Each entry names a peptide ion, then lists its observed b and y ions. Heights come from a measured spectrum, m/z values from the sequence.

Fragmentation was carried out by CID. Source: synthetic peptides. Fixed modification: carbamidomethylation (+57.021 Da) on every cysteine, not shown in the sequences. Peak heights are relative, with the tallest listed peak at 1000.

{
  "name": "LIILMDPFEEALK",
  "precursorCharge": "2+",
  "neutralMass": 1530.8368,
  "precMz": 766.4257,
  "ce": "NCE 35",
  "moz": [227.1754, 260.1969, 331.2340, 340.2595, 368.6974, 417.2238, 453.3435, 460.2766, 474.7373, 540.2575, 584.3840, 589.3192, 596.7996, 653.3416, 699.4109, 709.8836, 736.3876, 796.4637, 833.4404, 943.5322, 948.4673, 1072.5747, 1079.5078, 1192.5918, 1201.6173, 1272.6544, 1305.6759, 1385.7385],
  "y": [140, 20, 20, 280, 20, 10, 220, 60, 10, 50, 280, 30, 40, 880, 240, 80, 80, 20, 560, 20, 1000, 50, 860, 440, 30, 30, 230, 50],
  "ann": ["b2", "y2", "y3", "b3", "y6 2+", "y7 2+", "b4", "y4", "y8 2+", "y9 2+", "b5", "y5", "y10 2+", "y11 2+", "b6", "y12 2+", "y6", "b7", "y7", "b8", "y8", "b9", "y9", "y10", "b10", "b11", "y11", "b12"]
}

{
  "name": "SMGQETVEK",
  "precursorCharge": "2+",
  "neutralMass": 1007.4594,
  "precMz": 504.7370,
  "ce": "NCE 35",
  "moz": [219.0798, 276.1554, 375.2238, 395.7007, 404.1598, 461.2209, 476.2715, 533.2025, 605.3141, 634.2501, 733.3185, 790.3941, 862.3611],
  "y": [190, 60, 30, 30, 40, 80, 70, 30, 140, 10, 70, 1000, 50],
  "ann": ["b2", "y2", "y3", "y7 2+", "b4", "y8 2+", "y4", "b5", "y5", "b6", "b7", "y7", "b8"]
}

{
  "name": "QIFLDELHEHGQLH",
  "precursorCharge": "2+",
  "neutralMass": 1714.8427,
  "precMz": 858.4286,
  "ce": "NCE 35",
  "moz": [242.1499, 269.1608, 389.2183, 397.2194, 429.2043, 454.2408, 485.7463, 498.7611, 502.3024, 550.2676, 563.2824, 591.2997, 607.7811, 617.3293, 631.8118, 660.3226, 664.3231, 720.3423, 724.3519, 737.8573, 746.3719, 780.8939, 794.3994, 970.4854, 996.5149, 1099.5280, 1125.5575, 1214.5549, 1262.6165, 1319.6378, 1327.6389, 1447.6964, 1474.7074, 1560.7805],
  "y": [30, 90, 80, 140, 40, 380, 390, 40, 80, 300, 90, 570, 80, 240, 80, 150, 80, 380, 470, 1000, 250, 900, 430, 230, 170, 450, 180, 310, 230, 80, 100, 160, 160, 350],
  "ann": ["b2", "y2", "b3", "y3", "y7 2+", "y4", "y8 2+", "b8 2+", "b4", "y9 2+", "b9 2+", "y5", "y10 2+", "b5", "b10 2+", "b11 2+", "y11 2+", "y6", "b12 2+", "y12 2+", "b6", "b13 2+", "y13 2+", "y8", "b8", "y9", "b9", "y10", "b10", "b11", "y11", "b12", "y12", "b13"]
}

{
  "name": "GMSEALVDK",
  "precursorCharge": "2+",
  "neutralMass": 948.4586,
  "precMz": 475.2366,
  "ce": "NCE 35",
  "moz": [147.1128, 189.0692, 262.1397, 276.1013, 361.2082, 381.2056, 405.1439, 446.7259, 545.3293, 589.2650, 674.3719, 688.3334, 761.4039, 803.3604],
  "y": [20, 200, 140, 60, 110, 90, 50, 40, 150, 90, 120, 110, 1000, 40],
  "ann": ["y1", "b2", "y2", "b3", "y3", "y7 2+", "b4", "y8 2+", "y5", "b6", "y6", "b7", "y7", "b8"]
}

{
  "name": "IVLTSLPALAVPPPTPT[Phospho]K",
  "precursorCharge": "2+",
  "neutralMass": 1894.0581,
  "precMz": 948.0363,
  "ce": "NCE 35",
  "moz": [425.1796, 427.2915, 494.2492, 514.3235, 526.2272, 586.3098, 623.2800, 627.4076, 634.8361, 691.3782, 720.3328, 734.8942, 785.4180, 795.4974, 817.3856, 841.9601, 891.4943, 908.5815, 916.4540, 979.6187, 987.4911, 1078.6870, 1100.5752, 1171.6123, 1175.7399, 1268.6650, 1272.7926, 1381.7490, 1468.7811, 1470.8931, 1569.8287],
  "y": [30, 30, 10, 50, 20, 10, 20, 120, 40, 20, 70, 30, 50, 40, 1000, 30, 130, 40, 220, 60, 120, 210, 40, 40, 10, 610, 10, 50, 20, 20, 20],
  "ann": ["y3", "b4", "y9 2+", "b5", "y4", "y11 2+", "y5", "b6", "y12 2+", "y13 2+", "y6", "y14 2+", "y15 2+", "b8", "y7", "y16 2+", "y17 2+", "b9", "y8", "b10", "y9", "b11", "y10", "y11", "b12", "y12", "b13", "y13", "y14", "b15", "y15"]
}

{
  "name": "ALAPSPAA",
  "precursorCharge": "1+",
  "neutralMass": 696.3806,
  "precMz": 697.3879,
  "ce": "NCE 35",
  "moz": [256.1656, 258.1448, 345.1768, 353.2183, 440.2504, 442.2296, 513.2667, 537.3031, 608.3402, 626.3508],
  "y": [20, 170, 20, 30, 90, 1000, 230, 30, 330, 100],
  "ann": ["b3", "y3", "y4", "b4", "b5", "y5", "y6", "b6", "b7", "y7"]
}

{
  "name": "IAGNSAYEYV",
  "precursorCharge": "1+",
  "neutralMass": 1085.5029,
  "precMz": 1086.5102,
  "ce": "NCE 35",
  "moz": [356.1928, 443.2249, 514.2620, 573.2555, 644.2926, 677.3253, 731.3246, 806.3679, 902.3890, 969.4312, 973.4261],
  "y": [33, 16, 98, 33, 16, 98, 49, 492, 197, 1000, 49],
  "ann": ["b4", "b5", "b6", "y4", "y5", "b7", "y6", "b8", "y8", "b9", "y9"]
}

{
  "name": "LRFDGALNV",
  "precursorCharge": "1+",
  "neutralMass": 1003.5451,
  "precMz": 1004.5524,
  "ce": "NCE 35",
  "moz": [417.2609, 532.2878, 589.3093, 660.3464, 773.4304, 887.4734, 891.4683],
  "y": [30, 1000, 20, 30, 70, 160, 10],
  "ann": ["b3", "b4", "b5", "b6", "b7", "b8", "y8"]
}

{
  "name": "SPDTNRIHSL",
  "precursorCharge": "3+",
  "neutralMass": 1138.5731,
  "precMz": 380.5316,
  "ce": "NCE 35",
  "moz": [132.1019, 185.0921, 219.1339, 300.1190, 336.1590, 370.2141, 420.7379, 461.2305, 469.2769, 478.2514, 504.7465, 526.7778],
  "y": [43, 149, 128, 43, 21, 43, 234, 255, 298, 1000, 149, 681],
  "ann": ["y1", "b2", "y2", "b3", "b6 2+", "y6 2+", "y7 2+", "b8 2+", "y4", "y8 2+", "b9 2+", "y9 2+"]
}

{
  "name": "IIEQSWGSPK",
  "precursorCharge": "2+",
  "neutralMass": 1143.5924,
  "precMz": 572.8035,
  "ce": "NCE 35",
  "moz": [227.1754, 244.1656, 331.1976, 356.2180, 388.2191, 459.7194, 484.2766, 516.2615, 661.3304, 757.3879, 789.3890, 814.4094, 901.4414, 918.4316, 1031.5156],
  "y": [260, 140, 240, 70, 150, 120, 60, 80, 200, 40, 270, 130, 120, 1000, 50],
  "ann": ["b2", "y2", "y3", "b3", "y4", "y8 2+", "b4", "y9 2+", "y6", "b6", "y7", "b7", "b8", "y8", "y9"]
}